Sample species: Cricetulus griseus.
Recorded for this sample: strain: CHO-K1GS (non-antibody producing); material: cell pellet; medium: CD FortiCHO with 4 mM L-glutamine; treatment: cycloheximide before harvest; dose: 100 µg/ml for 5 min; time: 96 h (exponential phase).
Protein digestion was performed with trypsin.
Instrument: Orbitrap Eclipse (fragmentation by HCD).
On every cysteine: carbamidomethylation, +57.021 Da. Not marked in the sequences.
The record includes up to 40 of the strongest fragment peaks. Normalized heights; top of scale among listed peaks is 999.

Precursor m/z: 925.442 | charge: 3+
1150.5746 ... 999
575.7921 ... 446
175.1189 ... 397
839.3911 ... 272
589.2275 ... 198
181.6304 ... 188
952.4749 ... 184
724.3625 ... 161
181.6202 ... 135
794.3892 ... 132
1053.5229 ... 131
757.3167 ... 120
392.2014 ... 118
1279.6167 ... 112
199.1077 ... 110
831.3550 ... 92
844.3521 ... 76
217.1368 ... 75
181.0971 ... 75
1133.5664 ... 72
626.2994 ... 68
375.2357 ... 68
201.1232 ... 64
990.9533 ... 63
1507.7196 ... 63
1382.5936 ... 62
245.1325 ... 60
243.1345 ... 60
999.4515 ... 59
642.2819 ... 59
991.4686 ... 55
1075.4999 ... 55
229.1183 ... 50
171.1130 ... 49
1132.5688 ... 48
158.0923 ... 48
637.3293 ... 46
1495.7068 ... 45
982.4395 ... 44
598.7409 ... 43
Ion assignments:
y10+	1150.5746
y10++	575.7921
y1+	175.1189
y7+	839.3911
internal PDNFD	589.2275
y8+	952.4749
y6+	724.3625
b7+	794.3892
y9+	1053.5229
b3+	392.2014
y11+	1279.6167
internal PT	199.1077
a2+	217.1368
internal PT-H2O	181.0971
b5+	626.2994
y3+	375.2357
internal LS	201.1232
y17++	990.9533
y13+	1507.7196
b12+	1382.5936
b2+	245.1325
internal LE	243.1345
internal DL	229.1183
internal PT-CO	171.1130
y10-H2O+	1132.5688
y1-NH3+	158.0923
y5+	637.3293
b13+	1495.7068
y17-NH3++	982.4395
First choice: MLFFSPAPDNFDLEPTLDSFDLSR
Confidence: 99%
Calculated monoisotopic mass: 2773.2945 Da | Intensity explained: 82% | Bonds covered: 15 of 23 | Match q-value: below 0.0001 | Order taken from the database: M1-L2, F4-S5, P6-A7, P8-F11, F20-D21, L22-S23